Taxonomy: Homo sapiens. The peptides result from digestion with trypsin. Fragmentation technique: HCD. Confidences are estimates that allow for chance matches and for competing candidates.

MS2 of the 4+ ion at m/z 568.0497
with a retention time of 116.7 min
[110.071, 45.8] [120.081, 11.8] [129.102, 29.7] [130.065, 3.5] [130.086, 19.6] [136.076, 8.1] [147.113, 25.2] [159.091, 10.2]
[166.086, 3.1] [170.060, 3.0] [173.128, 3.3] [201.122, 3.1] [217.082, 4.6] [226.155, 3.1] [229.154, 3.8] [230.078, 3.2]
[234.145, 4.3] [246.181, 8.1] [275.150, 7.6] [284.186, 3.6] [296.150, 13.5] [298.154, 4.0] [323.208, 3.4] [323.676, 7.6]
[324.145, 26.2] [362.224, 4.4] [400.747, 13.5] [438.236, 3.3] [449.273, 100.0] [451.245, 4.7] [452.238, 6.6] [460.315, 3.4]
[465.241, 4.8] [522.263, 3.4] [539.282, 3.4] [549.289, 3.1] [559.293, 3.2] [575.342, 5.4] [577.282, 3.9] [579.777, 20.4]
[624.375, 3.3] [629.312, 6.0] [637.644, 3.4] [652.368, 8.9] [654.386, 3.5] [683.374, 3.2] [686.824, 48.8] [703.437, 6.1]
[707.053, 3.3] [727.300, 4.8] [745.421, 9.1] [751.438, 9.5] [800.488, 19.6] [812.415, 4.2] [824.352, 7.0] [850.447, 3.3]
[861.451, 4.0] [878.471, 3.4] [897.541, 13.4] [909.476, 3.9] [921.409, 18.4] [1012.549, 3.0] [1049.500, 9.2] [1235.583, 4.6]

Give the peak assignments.
147.113 = y1 +K | 246.181 = y2 +V | 460.315 = y4 +TI | 575.342 = y5 +D | 703.437 = y6 +K | 800.488 = y7 +P | 400.747 = y7 2+ | 897.541 = y8 +P | 449.273 = y8 2+ | 812.415 = y14 2+ | 909.476 = y16 2+ +PP | 324.145 = b2 +HW | 452.238 = b3 +K | 549.289 = b4 +P | 275.150 = b4 2+ | 323.676 = b5 2+ +P | 465.241 = b7 2+ +PW | 522.263 = b8 2+ +N | 579.777 = b9 2+ +D | 629.312 = b10 2+ +V | 686.824 = b11 2+ +D | 637.644 = b16 3+ | 129.102 = y1-H2O | 130.086 = y1-NH3 | 229.154 = y2-NH3 | 296.150 = a2 | 217.082 = int. DT | 226.155 = int. KP | 230.078 = int. ND | 323.208 = int. KPP | 438.236 = int. DPPK | 539.282 = int. PPKDT | 652.368 = int. PPKDTI | 727.300 = int. PWNDVD | 110.071 = imm H | 159.091 = imm W

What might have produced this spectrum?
{"HWKPPPWNDVDPPKDTIVK": "99%"}